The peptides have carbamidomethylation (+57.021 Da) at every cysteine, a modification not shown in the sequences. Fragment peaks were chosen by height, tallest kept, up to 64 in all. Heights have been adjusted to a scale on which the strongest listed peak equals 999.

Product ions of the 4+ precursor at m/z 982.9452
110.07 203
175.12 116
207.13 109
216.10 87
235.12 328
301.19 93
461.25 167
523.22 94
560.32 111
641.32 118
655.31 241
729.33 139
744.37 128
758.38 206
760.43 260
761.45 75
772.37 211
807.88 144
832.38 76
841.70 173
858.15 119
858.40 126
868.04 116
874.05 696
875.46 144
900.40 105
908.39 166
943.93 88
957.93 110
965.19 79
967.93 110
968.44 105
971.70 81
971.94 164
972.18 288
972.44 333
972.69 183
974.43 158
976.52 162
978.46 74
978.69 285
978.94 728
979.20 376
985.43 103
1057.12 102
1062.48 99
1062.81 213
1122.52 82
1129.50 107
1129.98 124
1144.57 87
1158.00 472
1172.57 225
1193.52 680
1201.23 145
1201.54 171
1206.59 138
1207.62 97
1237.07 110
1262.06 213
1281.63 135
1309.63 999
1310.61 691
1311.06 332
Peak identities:
175.12	y1
461.25	y4
560.32	y5
760.43	y7
875.46	y8
976.52	y9
1206.59	y11
900.40	y16^2+
1129.50	y21^2+
1158.00	y22^2+
1193.52	y23^2+
1262.06	y24^2+
841.70	y24^3+
874.05	y25^3+
1062.48	y30^3+
216.10	b3
744.37	b8
1172.57	b12
1309.63	b13
655.31	b13^2+
772.37	b15^2+
807.88	b16^2+
1122.52	b23^2+
908.39	b27^3+
1057.12	b31^3+
1144.57	a12
1281.63	a13
978.46	prec-18^4+
978.69	prec-17^4+
207.13	int. HP-28
235.12	int. HP
110.07	imm. H
978.94	prec-17^4+ isotope
979.20	prec-17^4+ 2nd isotope
1062.81	y30^3+ isotope
Ranked matches:
#1 TGGIGDSRPPSFHPHAGGGSQENLDNDTETDSLVSAQR with a sodium ion in place of a proton (+21.982 Da); the site is not settled - 0.40

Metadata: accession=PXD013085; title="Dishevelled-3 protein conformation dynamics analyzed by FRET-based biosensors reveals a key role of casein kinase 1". organism=Homo sapiens. Conditions of this sample: strain: HEK293; material: immunoprecipitated FLAG-DVL3 gel band from cells; genotype: FLAG-DVL3 overexpression; extract: TiO2 phosphopeptide enrichment; method: nanoLC-MS/MS DDA HCD, 65 min gradient. Proteins were cut into peptides with trypsin. These are HCD spectra.